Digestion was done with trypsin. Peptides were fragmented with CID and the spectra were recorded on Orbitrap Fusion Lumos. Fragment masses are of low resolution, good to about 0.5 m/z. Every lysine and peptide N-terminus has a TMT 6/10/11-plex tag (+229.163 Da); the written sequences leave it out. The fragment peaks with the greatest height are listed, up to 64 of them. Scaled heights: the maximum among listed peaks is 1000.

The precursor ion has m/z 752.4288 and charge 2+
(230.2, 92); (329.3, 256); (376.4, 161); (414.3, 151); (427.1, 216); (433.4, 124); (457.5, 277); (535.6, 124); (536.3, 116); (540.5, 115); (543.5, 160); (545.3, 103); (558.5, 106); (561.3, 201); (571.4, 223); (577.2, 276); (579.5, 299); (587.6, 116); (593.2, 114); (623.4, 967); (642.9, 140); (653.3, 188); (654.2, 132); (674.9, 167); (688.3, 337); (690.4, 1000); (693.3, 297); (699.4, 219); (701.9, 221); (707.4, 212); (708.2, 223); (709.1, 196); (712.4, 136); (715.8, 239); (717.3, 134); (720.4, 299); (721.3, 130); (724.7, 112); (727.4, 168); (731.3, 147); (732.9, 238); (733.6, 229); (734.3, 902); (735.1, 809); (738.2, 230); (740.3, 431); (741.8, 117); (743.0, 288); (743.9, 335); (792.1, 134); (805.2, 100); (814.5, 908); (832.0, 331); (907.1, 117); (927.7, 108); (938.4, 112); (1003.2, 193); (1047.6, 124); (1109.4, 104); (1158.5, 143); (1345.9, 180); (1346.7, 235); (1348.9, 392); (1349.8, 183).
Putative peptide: VQNQDLGSGK 99%
PTMs: only the fixed ones
Calculated mass: 1502.8459 Da
Mass error: -1.9 ppm
Explained intensity: 26%
Bonds covered: 8 of 9
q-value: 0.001
Precursor neutral mass: 1502.843 Da
Order not shown by the fragments: G7-S8
Peak annotations:
376.4  y1
433.4  y2
577.2  y4
690.4  y5
1047.6  y8
329.3  b1
457.5  b2
571.4  b3
699.4  b4
814.5  b5
927.7  b6
543.5  a3
743.9  precursor-H2O²⁺